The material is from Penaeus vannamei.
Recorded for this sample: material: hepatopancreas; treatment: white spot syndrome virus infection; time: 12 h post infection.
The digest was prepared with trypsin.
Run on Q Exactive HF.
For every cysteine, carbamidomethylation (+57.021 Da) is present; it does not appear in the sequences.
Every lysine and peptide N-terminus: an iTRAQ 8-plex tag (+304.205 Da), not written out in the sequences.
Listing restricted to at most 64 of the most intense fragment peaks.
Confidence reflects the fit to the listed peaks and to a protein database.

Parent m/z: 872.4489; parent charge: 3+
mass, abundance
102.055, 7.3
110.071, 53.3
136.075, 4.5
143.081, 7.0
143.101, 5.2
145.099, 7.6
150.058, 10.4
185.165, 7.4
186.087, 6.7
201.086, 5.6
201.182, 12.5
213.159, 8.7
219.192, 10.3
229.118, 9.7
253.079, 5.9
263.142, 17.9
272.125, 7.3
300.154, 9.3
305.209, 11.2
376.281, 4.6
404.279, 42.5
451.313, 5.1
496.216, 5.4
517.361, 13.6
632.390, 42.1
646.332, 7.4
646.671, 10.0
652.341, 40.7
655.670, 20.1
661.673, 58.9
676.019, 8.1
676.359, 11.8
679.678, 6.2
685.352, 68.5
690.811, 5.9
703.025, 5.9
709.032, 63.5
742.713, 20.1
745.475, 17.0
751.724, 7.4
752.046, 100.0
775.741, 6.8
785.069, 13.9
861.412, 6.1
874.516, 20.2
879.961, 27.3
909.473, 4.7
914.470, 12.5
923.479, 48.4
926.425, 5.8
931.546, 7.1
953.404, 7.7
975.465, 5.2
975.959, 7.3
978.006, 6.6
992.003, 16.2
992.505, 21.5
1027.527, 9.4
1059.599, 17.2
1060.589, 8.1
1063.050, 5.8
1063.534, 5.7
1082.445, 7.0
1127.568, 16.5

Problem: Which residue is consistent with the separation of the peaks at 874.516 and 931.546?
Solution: Spacing 57.030 -> glycine (G), residue mass 57.021.

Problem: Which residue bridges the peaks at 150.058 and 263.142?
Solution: The separation is 113.084, consistent with leucine or isoleucine (L/I) at residue mass 113.084.

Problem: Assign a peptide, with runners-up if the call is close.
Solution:
- VLDLEGQLEADRDSHAAEVLM - very high, 99%

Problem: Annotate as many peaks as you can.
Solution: imm(E) (102.055) | imm(H) (110.071) | y1 (150.058) | y2 (263.142) | int AAE (272.125) | int LEG (300.154) | whole tag (305.209) | a1 (376.281) | b1 (404.279) | b2 (517.361) | b3 (632.390) | b4 (745.475) | b5 (874.516) | b13 2+ (879.961) | b14-H2O 2+ (914.470) | b14 2+ (923.479) | b6 (931.546) | b15 2+ (992.003) | b15 2+ isotope (992.505) | b16 2+ (1027.527) | b7 (1059.599) | b17 2+ (1063.050) | b18 2+ (1127.568)

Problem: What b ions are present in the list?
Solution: b1, b2, b3, b4, b5, b6, b7, b13, b14, b15, b16, b17 and b18.

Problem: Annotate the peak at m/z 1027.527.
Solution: The ion at m/z 1027.527 is b16 2+, corresponding to the first 16 residues (VLDLEGQLEADRDSHA), charge 2+.

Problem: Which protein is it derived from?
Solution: Lamin Dm0 (C7M84_010973, A0A3R7Q7T6), residues 205 to 225.

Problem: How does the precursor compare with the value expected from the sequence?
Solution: Computed m/z 872.4478, giving +1.3 ppm error.